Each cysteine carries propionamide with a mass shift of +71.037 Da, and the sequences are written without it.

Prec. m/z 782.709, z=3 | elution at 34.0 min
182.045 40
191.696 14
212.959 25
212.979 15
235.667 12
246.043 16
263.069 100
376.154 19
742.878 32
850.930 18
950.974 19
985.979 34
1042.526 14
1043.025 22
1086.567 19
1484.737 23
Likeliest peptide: DM(+15.99)IAEASQPATEPSKEDAALQK 0.60
Interpreted peaks: 263.069: b2, 376.154: b3, 742.878: y14²⁺, 985.979: y19²⁺, 1042.526: y20²⁺, 1043.025: y20²⁺ isotope, 1086.567: y10, 1484.737: y14

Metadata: The sample derives from Bos taurus. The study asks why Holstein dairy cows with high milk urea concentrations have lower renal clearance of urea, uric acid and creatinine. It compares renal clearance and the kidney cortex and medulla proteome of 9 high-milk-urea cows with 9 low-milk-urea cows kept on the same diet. Recorded for this sample: strain: German Holstein; material: kidney cortex and medulla; medium: total mixed ration, 15% crude protein. Digestion of the proteins employed trypsin. MS instrument: Q Exactive HF.